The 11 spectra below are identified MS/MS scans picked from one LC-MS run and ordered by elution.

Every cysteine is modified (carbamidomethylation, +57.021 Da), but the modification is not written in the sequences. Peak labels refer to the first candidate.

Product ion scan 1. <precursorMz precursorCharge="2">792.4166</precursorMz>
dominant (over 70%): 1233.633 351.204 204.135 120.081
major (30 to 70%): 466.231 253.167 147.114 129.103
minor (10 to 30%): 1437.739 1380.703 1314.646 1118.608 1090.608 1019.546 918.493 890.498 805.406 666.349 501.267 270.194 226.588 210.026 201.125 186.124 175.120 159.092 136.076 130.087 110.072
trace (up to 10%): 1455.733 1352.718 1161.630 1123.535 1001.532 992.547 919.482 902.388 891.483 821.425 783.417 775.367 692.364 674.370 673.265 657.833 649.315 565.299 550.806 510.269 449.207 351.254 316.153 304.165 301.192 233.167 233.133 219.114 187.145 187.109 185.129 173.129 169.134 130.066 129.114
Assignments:
  120.081 immonium F
  129.103 y1-H2O
  129.114 immonium R
  130.087 y1-NH3
  136.076 immonium Y
  147.114 y1
  173.129 internal-TV-CO
  186.124 y2-H2O
  187.109 y2-NH3
  201.125 internal-TV
  204.135 y2
  253.167 b2-NH3
  270.194 b2
  316.153 internal-TVD
  351.204 y3
  449.207 y4-NH3
  466.231 y4
  501.267 b9-H2O²⁺
  510.269 b9²⁺
  550.806 b10-H2O²⁺
  565.299 y5
  649.315 y6-NH3
  657.833 y12²⁺
  666.349 y6
  674.370 b6
  783.417 prec-H2O²⁺
  805.406 b7
  890.498 a8
  918.493 b8
  1001.532 b9-H2O
  1019.546 b9
  1090.608 a10
  1118.608 b10
  1233.633 b11
  1314.646 y12
  1352.718 a12
  1380.703 b12
  1437.739 b13
Ranking:
- LRPYSGMITVDFGK (near certain)
Calculated mass: 1582.8177 Da
Intensity explained: 81%
Cleavages seen: 9 of 13
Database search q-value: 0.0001
Observed mass: 1582.819 Da

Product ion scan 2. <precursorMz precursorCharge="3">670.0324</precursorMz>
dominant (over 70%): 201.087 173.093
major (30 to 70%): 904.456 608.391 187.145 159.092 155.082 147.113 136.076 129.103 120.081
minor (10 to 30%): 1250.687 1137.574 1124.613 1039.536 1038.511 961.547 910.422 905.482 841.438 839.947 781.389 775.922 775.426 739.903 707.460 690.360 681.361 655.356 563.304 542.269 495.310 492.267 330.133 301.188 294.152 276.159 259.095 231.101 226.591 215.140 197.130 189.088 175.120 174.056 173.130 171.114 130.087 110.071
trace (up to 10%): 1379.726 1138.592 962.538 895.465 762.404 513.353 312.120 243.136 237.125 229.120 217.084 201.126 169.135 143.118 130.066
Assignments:
  120.081 immonium F
  129.103 y1-H2O
  130.087 y1-NH3
  147.113 y1
  159.092 immonium W
  294.152 y2
  495.310 b5
  542.269 y4
  608.391 b6
  655.356 y5
  707.460 b7
  775.426 b15-H2O²⁺
  775.922 b15-NH3²⁺
  841.438 y6
Ranking:
- RPAVALVSTNGTWITFM[+15.9949]K (very likely)
Calculated mass: 2007.0612 Da
Intensity explained: 26%
Cleavages seen: 8 of 17
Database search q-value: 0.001
Observed mass: 2007.075 Da

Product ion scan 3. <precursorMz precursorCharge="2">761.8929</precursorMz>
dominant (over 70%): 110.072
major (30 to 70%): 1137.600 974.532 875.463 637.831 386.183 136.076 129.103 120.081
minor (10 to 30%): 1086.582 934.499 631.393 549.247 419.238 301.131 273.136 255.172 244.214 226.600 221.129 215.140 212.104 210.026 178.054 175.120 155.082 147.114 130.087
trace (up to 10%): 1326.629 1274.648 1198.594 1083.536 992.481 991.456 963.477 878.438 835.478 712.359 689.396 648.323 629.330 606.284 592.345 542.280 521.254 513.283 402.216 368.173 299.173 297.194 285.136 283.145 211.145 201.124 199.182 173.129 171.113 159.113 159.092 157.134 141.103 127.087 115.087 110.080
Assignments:
  110.072 immonium H
  120.081 immonium F
  136.076 immonium Y
  175.120 y1
  211.145 internal-LP
  221.129 a2
  273.136 internal-HY-CO
  285.136 internal-FH
  301.131 internal-HY
  368.173 b3-H2O
  386.183 b3
  402.216 y3-NH3
  419.238 y3
  521.254 a4
  549.247 b4
  631.393 y5
  637.831 y10²⁺
  648.323 b5
  875.463 y7
  974.532 y8
  991.456 b8
  1137.600 y9
  1274.648 y10
Ranking:
- TFHYVDEVLPFR (near certain)
Calculated mass: 1521.7616 Da
Intensity explained: 63%
Cleavages seen: 8 of 11
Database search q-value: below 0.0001
Observed mass: 1521.771 Da

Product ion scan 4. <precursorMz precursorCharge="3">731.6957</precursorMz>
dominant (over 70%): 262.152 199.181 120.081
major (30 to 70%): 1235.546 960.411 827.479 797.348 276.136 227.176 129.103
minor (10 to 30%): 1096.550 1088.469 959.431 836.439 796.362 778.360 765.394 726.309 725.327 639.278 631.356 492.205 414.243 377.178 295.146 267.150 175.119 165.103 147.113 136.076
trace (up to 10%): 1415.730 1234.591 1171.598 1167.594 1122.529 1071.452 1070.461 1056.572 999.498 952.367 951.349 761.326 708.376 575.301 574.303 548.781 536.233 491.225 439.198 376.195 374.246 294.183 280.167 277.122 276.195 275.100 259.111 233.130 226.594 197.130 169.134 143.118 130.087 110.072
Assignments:
  120.081 immonium F
  129.103 y1-H2O
  130.087 y1-NH3
  147.113 y1
  294.183 y2
  295.146 b5-H2O²⁺
  708.376 y12²⁺
  761.326 b7-NH3
  765.394 y13²⁺
  778.360 b7
  1056.572 y9
  1171.598 y10
  1415.730 y12
Ranking:
- KFEAMGNPFDGDKFTTLFK (very likely)
Calculated mass: 2192.0612 Da
Intensity explained: 22%
Cleavages seen: 6 of 18
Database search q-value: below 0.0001
Observed mass: 2192.065 Da

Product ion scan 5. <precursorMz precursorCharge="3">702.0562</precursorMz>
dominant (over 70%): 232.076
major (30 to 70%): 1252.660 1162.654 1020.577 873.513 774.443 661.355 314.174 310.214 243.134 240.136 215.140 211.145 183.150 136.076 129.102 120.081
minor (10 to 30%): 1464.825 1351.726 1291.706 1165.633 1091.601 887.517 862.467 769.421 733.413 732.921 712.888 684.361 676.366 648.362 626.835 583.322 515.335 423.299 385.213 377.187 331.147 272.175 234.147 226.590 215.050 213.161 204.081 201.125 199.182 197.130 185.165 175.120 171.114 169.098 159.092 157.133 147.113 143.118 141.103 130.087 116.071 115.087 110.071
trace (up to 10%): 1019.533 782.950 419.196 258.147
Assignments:
  110.071 immonium H
  129.102 y1-H2O
  130.087 y1-NH3
  147.113 y1
  204.081 a2
  232.076 b2
  258.147 y2-NH3
  310.214 internal-VPL
  331.147 b3
  423.299 internal-PLVI
  583.322 y10²⁺
  626.835 y11²⁺
  676.366 y12²⁺
  732.921 y13²⁺
  887.517 y16²⁺
  1165.633 b11
  1252.660 y11
  1351.726 y12
  1464.825 y13
Ranking:
- ACVPLVIVSPEHTIEALQK (very likely)
Calculated mass: 2103.1398 Da
Intensity explained: 30%
Cleavages seen: 8 of 18
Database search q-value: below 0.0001
Observed mass: 2103.147 Da
Probably co-isolated: IEAAFVLGQLESK, charge 2, m/z 702.89; its peaks: y2 234.147, b2 243.134, b3 314.174, b4 385.213, y6 661.355, y7 774.443, y8 873.513, y9 1020.577, y11 1162.654

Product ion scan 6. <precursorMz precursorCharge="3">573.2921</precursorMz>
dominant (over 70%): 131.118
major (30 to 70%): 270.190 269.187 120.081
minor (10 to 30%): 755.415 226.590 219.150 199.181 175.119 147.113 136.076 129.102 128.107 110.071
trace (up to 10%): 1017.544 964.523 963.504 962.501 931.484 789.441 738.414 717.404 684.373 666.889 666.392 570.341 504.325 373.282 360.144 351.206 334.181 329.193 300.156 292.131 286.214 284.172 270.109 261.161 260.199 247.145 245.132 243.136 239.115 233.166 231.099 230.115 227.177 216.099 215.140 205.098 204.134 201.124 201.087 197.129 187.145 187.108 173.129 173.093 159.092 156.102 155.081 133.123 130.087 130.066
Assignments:
  120.081 immonium F
  129.102 y1-H2O
  130.087 y1-NH3
  136.076 immonium Y
  147.113 y1
  173.129 a2
  187.108 y2-NH3
  201.124 b2
  204.134 y2
  292.131 internal-SGF
  334.181 y3-NH3
  351.206 y3
  684.373 y6
  755.415 y7
Ranking:
- LSGSSGFNNVAGYIFGK (very likely)
Calculated mass: 1716.8471 Da
Intensity explained: 27%
Cleavages seen: 6 of 16
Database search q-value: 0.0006
Observed mass: 1716.854 Da

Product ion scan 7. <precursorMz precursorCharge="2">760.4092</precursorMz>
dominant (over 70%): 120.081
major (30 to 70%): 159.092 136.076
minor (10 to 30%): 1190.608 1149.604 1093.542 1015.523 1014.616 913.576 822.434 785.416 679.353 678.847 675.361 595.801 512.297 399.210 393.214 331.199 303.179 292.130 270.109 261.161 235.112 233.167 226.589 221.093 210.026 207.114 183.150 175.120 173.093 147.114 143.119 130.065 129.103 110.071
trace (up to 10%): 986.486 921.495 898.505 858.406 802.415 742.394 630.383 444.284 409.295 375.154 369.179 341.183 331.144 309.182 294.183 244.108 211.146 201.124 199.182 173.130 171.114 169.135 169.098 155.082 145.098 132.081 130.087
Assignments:
  129.103 y1-H2O
  130.087 y1-NH3
  145.098 a2
  147.114 y1
  155.082 b2-H2O
  173.093 b2
  331.199 y3
  375.154 b4
  444.284 y4
  630.383 y6
  913.576 y9
  1014.616 y10
Ranking:
- ATSDMTGLLSVLPSK (very likely)
Calculated mass: 1518.7963 Da
Intensity explained: 16%
Cleavages seen: 8 of 14
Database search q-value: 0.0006
Observed mass: 1518.804 Da

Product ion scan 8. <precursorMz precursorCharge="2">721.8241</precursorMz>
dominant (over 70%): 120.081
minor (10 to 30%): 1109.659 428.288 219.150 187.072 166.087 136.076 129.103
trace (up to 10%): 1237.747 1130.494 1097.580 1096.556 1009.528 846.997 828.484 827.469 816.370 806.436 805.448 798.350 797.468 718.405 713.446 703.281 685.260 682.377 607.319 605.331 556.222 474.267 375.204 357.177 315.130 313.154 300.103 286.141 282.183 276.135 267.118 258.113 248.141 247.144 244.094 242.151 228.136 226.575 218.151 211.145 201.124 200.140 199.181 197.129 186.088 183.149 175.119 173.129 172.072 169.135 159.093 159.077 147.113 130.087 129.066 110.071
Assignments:
  120.081 immonium F
  159.077 a2
  166.087 y1
  187.072 b2
  300.103 b3-H2O
  313.154 y2
  315.130 internal-GQE
  556.222 b6-H2O
  685.260 b7-H2O
  703.281 b7
  798.350 b8-H2O
  816.370 b8
  1130.494 b11
Ranking:
- EGMAGQELGEQFF (very likely)
Calculated mass: 1441.6184 Da
Intensity explained: 41%
Cleavages seen: 5 of 12
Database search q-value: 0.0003
Observed mass: 1441.634 Da

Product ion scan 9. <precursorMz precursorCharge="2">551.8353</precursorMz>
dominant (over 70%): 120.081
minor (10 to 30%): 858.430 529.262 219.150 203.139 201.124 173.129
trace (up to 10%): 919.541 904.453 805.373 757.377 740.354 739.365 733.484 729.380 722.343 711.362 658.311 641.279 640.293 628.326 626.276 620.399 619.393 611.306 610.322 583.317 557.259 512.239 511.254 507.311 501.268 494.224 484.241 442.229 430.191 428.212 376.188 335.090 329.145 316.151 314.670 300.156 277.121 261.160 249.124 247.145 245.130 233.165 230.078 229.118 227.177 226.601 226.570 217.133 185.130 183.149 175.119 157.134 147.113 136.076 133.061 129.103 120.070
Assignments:
  120.081 immonium F
  157.134 a2
  175.119 y1
  185.130 b2
  300.156 b3
  507.311 y9-H2O²⁺
  619.393 y5
Ranking:
- ALDALIAFLR (very likely)
Calculated mass: 1101.6546 Da
Intensity explained: 29%
Cleavages seen: 4 of 9
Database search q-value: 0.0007
Observed mass: 1101.656 Da

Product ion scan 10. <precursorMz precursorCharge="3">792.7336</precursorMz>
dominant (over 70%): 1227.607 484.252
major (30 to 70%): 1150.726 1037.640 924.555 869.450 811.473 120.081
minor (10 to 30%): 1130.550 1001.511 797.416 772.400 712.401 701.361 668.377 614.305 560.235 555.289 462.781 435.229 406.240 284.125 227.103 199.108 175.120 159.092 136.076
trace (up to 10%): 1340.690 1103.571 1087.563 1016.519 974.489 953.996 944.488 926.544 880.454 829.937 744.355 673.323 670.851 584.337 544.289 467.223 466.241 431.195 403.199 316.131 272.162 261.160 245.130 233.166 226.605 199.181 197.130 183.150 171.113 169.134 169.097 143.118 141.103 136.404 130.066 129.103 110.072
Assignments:
  120.081 immonium F
  143.118 a2
  159.092 immonium W
  171.113 b2
  175.120 y1
  435.229 y9²⁺
  467.223 internal-PAGSGP
  701.361 y7
  772.400 y8
  869.450 y9
  974.489 b9
  1016.519 y10
  1087.563 y11
  1130.550 y21-NH3²⁺
Ranking:
- VADSNVQLFWEAFPAGSGPLDR (very likely)
Calculated mass: 2375.1546 Da
Intensity explained: 23%
Cleavages seen: 8 of 21
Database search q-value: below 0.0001
Observed mass: 2375.179 Da
Probably co-isolated: KGALNVGAVLILPEGFELAPPDR, charge 3, m/z 792.78; its peaks: y4 484.252, y5 555.289, y6 668.377, y7 797.416, y8 944.488, y9 1001.511, y11 1227.607, y12 1340.690

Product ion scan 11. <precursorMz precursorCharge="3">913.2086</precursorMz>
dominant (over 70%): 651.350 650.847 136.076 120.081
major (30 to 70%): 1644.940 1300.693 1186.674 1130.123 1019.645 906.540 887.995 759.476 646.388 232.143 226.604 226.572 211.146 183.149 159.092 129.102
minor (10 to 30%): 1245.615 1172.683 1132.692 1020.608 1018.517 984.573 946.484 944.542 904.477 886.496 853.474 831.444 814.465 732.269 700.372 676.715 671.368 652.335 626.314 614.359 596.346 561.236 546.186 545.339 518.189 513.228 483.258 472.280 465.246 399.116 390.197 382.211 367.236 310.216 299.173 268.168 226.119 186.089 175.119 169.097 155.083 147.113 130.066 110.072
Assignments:
  120.081 immonium F
  175.119 y1
  186.089 b2
  232.143 y2
  268.168 internal-IGP
  299.173 b3
  310.216 internal-PLV
  367.236 internal-GPLV
  382.211 b4-H2O
  483.258 b5-H2O
  545.339 y5
  596.346 b6-H2O
  614.359 b6
  626.314 internal-PASEQL
  646.388 y6
  671.368 b7
  759.476 y7
  814.465 y15-NH3²⁺
  906.540 y8
  1132.692 y10
  1172.683 b12-H2O
  1644.940 y15
Ranking:
- ANITTIGPLVLPASEQLLFLTSLIGR (very likely)
Calculated mass: 2736.5790 Da
Intensity explained: 33%
Cleavages seen: 12 of 25
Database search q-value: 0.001
Observed mass: 2736.604 Da

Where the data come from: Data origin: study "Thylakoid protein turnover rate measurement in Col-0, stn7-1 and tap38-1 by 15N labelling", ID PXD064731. The analysed material came from Arabidopsis thaliana. Sample details: strain: Col-0; genotype: wild type; treatment: 15N metabolic labelling. The peptides come from proteins digested with trypsin. Spectra from Orbitrap Exploris 240, fragmentation method HCD.